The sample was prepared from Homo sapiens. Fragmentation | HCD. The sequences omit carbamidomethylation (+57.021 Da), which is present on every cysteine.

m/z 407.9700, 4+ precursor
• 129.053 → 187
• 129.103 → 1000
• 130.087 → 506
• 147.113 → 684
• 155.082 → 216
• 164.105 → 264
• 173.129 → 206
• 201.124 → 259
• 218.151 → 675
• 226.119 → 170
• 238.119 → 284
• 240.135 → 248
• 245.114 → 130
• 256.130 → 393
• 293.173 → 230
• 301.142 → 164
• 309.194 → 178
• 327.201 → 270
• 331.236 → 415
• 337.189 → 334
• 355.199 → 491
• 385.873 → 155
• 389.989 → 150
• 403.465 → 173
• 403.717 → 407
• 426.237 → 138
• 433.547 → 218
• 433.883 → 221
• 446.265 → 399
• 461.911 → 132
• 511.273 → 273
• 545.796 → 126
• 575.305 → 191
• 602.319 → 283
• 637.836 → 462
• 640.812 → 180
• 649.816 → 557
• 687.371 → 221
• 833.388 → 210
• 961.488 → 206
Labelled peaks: 129.10 = y1-H2O | 147.11 = y1 | 218.15 = y2 | 649.82 = b12++ | 130.09 = y1-NH3 | 355.20 = b4 | 637.84 = y11++ | 331.24 = y3 | 403.72 = p-NH3++++ | 446.27 = y4 | 256.13 = b3 | 337.19 = b4-H2O | 238.12 = b3-H2O | 602.32 = y10++ | 511.27 = y14+++ | 327.20 = a4 | 201.12 = y2-NH3 | 687.37 = y12++ | 433.88 = b12+++ isotope | 433.55 = b12+++ | 155.08 = b2 | 833.39 = y7 | 961.49 = y8 | 575.31 = y5 | 640.81 = b12-H2O++ | 403.47 = p-H2O++++ | 426.24 = b5
Top hit: PGTVANKKEEEDLAK
Match probability: 0.99
Other possibilities: none
Modified residues: none | Molecular formula: C69H117N19O26 | Theoretical neutral mass: 1627.8417 Da | Protein match: Signal transducing adapter molecule 1 (STAM, Q92783) | Protein positions: 164-178 | Taxon: Homo sapiens